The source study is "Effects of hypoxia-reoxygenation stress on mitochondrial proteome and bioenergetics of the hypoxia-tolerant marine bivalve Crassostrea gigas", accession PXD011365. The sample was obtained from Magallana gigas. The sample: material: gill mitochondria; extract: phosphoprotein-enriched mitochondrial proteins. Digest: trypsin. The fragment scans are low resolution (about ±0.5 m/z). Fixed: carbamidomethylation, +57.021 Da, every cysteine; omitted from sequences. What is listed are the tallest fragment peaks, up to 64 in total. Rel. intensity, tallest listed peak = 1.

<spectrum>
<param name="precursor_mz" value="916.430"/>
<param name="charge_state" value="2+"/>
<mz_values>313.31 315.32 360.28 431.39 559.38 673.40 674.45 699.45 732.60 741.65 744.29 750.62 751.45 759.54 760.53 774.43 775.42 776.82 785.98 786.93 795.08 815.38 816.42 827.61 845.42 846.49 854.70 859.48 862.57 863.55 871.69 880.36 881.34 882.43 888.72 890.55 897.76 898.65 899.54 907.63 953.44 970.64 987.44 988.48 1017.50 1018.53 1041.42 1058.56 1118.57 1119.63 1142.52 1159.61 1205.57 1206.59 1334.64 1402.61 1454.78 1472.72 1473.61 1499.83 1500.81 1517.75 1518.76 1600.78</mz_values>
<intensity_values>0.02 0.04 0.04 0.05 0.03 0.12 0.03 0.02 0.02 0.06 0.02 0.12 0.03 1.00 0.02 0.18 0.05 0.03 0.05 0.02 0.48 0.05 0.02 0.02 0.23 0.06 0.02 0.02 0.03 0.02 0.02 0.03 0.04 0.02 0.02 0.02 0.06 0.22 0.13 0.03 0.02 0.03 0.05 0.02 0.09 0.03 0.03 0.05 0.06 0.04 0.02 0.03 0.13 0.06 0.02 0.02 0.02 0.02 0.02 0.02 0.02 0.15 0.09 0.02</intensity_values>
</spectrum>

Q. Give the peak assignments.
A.
315.32,b3
360.28,y4
431.39,y5
559.38,y6
673.40,y7
674.45,y7 iso1
750.62,y16-H2O^2
759.54,y16^2
774.43,y8
775.42,y8 iso1
785.98,y17-H2O^2
795.08,y17^2
815.38,b8
816.42,b8 iso1
845.42,y9
846.49,y9 iso1
859.48,y18^2
907.63,prec-H2O^2
987.44,b10
988.48,b10 iso1
1017.50,y11
1018.53,y11 iso1
1041.42,b11-NH3
1058.56,b11
1118.57,y12
1119.63,y12 iso1
1142.52,b12-NH3
1159.61,b12
1205.57,y13
1206.59,y13 iso1
1402.61,y15-H2O
1472.72,b15
1473.61,b15 iso1
1500.81,y16-NH3
1517.75,y16
1518.76,y16 iso1
1600.78,b17

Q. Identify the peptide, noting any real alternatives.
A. NEAPSQSTTAATNQAGAGR (prob. 99%)

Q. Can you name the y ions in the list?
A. y4, y5, y6, y7, y8, y9, y11, y12, y13, y16, y17 and y18.

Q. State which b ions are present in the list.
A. b3, b8, b10, b11, b12, b15 and b17.

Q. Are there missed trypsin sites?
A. Count: 0.